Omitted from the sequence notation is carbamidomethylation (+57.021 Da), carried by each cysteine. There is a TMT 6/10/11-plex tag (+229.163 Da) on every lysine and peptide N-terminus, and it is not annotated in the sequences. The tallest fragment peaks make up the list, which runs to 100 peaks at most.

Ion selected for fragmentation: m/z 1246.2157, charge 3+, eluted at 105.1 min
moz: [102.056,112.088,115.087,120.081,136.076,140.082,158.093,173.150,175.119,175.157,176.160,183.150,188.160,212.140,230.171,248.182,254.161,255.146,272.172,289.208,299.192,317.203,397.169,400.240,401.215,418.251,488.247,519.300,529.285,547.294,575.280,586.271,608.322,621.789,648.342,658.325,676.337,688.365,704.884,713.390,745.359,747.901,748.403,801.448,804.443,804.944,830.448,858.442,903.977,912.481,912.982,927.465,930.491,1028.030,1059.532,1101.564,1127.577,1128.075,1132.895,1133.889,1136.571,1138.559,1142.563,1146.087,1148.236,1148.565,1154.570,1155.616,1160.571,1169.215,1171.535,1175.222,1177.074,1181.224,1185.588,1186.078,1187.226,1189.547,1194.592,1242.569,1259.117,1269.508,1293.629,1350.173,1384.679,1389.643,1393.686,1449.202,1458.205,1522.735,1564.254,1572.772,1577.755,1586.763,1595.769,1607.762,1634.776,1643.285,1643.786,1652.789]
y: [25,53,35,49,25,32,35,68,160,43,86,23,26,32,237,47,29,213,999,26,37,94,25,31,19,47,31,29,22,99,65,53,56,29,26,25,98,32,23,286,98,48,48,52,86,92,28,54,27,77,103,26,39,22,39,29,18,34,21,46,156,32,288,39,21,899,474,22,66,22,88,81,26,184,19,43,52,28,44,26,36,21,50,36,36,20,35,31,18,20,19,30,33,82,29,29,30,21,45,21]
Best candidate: STEES[+79.9663]LS[+79.9663]EDAFTESELS[+79.9663]PIREELLSSEPR
Certainty: likely
Not ruled out: STEES[+79.9663]LSEDAFT[+79.9663]ESELS[+79.9663]PIREELLSSEPR (long shot)
Localization is not certain.
From protein: Oxidation resistance protein 1 (Oxr1, Q4KMM3)
Ions assigned, assuming the first:
| m/z | ion |
|---|---|
| 272.172 | y2 |
| 713.390 | y12^2 |
| 230.171 | intact tag |
| 255.146 | y2-NH3 |
| 175.119 | y1 |
| 1136.571 | y20-H3PO4^2 |
| 547.294 | b3 |
| 676.337 | b4 |
| 745.359 | b5-H3PO4 |
| 317.203 | b1 |
| 804.944 | y14-H3PO4^2+i |
| 804.443 | y14-H3PO4^2 |
| 912.481 | y8-H2O |
| 575.280 | y5 |
| 608.322 | y10^2 |
| 858.442 | b6-H3PO4 |
| 112.088 | Imm-R-NH3 |
| 801.448 | y7 |
| 120.081 | Imm-F |
| 748.403 | y13-H3PO4^2+i |
| 747.901 | y13-H3PO4^2 |
| 418.251 | b2 |
| 930.491 | y8 |
| 1059.532 | y9 |
| 158.093 | y1-NH3 |
| 688.365 | y6 |
| 400.240 | b2-H2O |
| 488.247 | y4 |
| 519.300 | a3 |
| 254.161 | y2-H2O |
| 289.208 | a1 |
| 648.342 | a4 |
| 658.325 | b4-H2O |
| 102.056 | Imm-E |
| 529.285 | b3-H2O |
| 1269.508 | b9-H3PO4 |
| 401.215 | y3 |

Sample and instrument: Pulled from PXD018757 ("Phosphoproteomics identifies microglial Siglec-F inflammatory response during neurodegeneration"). Sample from Mus musculus. The sample: method: TMT labelled, phosphopeptide enrichment, LC-MS/MS. Proteins were cut into peptides with trypsin. Ion dissociation was performed by HCD.